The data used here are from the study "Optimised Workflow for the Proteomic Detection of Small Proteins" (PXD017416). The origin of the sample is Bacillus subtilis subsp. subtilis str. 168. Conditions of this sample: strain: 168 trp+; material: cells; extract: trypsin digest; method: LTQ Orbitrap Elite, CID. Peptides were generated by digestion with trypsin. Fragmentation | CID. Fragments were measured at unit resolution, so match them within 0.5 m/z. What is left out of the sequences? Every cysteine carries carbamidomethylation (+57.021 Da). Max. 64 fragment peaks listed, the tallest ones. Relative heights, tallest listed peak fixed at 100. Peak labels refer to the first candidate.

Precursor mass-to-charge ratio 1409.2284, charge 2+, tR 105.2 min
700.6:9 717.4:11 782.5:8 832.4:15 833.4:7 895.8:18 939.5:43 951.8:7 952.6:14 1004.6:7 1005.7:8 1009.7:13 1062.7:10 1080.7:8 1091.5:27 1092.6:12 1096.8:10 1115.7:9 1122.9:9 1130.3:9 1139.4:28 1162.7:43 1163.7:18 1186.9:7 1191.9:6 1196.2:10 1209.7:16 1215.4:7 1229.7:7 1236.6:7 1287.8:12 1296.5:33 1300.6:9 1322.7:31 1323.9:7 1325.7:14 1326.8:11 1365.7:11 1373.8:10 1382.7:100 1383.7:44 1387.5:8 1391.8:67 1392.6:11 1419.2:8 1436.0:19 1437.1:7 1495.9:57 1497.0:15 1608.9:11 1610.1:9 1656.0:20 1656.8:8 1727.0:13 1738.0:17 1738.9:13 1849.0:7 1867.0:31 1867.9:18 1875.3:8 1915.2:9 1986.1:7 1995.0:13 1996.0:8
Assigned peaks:
| m/z | ion |
|---|---|
| 717.4 | y6 |
| 832.4 | y7 |
| 1004.6 | y9 |
| 1091.5 | y10 |
| 1162.7 | y11 |
| 1325.7 | y12 |
| 1382.7 | y13 |
| 1495.9 | y14 |
| 1608.9 | y15 |
| 1738.0 | y16 |
| 1867.0 | y17 |
| 1995.0 | y18 |
| 1139.4 | y21 2+ |
| 1196.2 | y22 2+ |
| 1296.5 | y24 2+ |
| 1080.7 | b10 |
| 1209.7 | b11 |
| 1322.7 | b12 |
| 1436.0 | b13 |
| 1656.0 | b15 |
| 1727.0 | b16 |
| 1986.1 | b19 |
| 1365.7 | y13-NH3 |
| 1849.0 | y17-H2O |
| 1130.3 | y21-H2O 2+ |
| 1062.7 | b10-H2O |
| 1191.9 | b11-H2O |
| 833.4 | y7 13C |
| 1092.6 | y10 13C |
| 1163.7 | y11 13C |
| 1323.9 | b12 13C |
| 1326.8 | y12 13C |
| 1383.7 | y13 13C |
| 1437.1 | b13 13C |
| 1497.0 | y14 13C |
| 1610.1 | y15 13C |
| 1738.9 | y16 13C |
| 1867.9 | y17 13C |
| 1996.0 | y18 13C |
Candidate: IISINPANKEEIIGYASTADQELAEK
Conf.: almost certain, 99%
Could also be: none close
Molecular formula: C123H201N31O44; Monoisotopic mass: 2816.4444 Da; Precursor error: -0.8 ppm; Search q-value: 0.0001; Residues the ladder does not order: S3-I4, P6-N8, T18-A19, Q21-K26